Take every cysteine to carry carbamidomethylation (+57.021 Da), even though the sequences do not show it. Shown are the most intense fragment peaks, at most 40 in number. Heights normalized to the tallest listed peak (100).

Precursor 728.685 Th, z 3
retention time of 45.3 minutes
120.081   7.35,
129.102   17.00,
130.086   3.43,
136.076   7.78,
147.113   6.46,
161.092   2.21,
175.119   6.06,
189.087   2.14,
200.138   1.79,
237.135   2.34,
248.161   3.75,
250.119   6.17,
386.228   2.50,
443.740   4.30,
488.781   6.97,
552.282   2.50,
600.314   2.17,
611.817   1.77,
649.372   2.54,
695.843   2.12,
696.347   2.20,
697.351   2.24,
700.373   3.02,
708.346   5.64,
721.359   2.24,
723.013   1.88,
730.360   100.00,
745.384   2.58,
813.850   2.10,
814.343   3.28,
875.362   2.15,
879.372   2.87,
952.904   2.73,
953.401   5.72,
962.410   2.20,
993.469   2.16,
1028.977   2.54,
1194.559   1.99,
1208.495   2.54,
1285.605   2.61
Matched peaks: y1 +K = 147.113 | y2 +T = 248.161 | y8^2 = 488.781 | y10^2 +MN[Deamidated] = 611.817 | b2 +KA = 200.138 | b9 = 962.410 | b11 +MN[Deamidated] = 1208.495 | y1-H2O = 129.102 | y1-NH3 = 130.086 | y12-H2O^2 = 695.843 | precursor-NH3^3 = 723.013 | immonium F = 120.081 | y12-H2O^2+i = 696.347
Best candidate: KAEGNFEADMN[Deamidated]NRPLTFTK
Conf.: fairly high, 85%
Alternative assignments: something else - very low, 15%
Modified residues: deamidation on N11
Calculated monoisotopic mass: 2183.0317 Da
Share of listed intensity explained: 24%
Bonds covered: 5 of 18
Neutral mass: 2183.033 Da
Order not shown by the fragments: K1-A2, E3-D9, M10-N11, N12-F17

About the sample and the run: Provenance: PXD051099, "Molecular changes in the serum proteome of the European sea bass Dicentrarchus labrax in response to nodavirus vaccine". Sample species: Dicentrarchus labrax. The sample: material: blood serum. Cleavage enzyme: trypsin. Data were collected on Orbitrap Exploris 480.